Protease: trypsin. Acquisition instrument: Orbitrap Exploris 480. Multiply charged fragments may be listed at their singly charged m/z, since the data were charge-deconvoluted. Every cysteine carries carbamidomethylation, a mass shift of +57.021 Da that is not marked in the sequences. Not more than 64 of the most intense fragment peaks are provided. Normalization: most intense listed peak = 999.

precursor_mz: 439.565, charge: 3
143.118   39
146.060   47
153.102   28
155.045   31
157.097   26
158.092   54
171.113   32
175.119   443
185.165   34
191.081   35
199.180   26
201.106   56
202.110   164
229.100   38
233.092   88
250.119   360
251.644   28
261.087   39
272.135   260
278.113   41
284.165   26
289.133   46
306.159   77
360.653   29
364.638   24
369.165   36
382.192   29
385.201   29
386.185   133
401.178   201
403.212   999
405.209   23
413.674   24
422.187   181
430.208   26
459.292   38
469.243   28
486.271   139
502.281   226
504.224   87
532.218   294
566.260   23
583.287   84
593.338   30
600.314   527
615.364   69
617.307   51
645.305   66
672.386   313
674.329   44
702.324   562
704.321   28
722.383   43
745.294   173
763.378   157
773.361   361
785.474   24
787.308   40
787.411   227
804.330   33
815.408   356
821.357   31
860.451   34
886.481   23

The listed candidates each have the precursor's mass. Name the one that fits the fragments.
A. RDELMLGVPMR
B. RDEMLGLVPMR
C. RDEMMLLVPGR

Which one? B, RDEMLGLVPMR.

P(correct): 0.99
Assigned peaks:
403.212,y3
702.324,b6
175.119,y1
815.408,b7
672.386,y6
532.218,b4
272.135,b2
787.411,a7
502.281,y4
401.178,b3
202.110,y3++
386.185,y3-NH3
504.224,a4
306.159,y2
615.364,y5
645.305,b5
201.106,PM-CO internal
158.092,y1-NH3
617.307,a5
289.133,y2-NH3
674.329,a6
143.118,LG-CO internal
229.100,PM internal
171.113,LG internal
385.201,y3-H2O
251.644,y4++
785.474,y7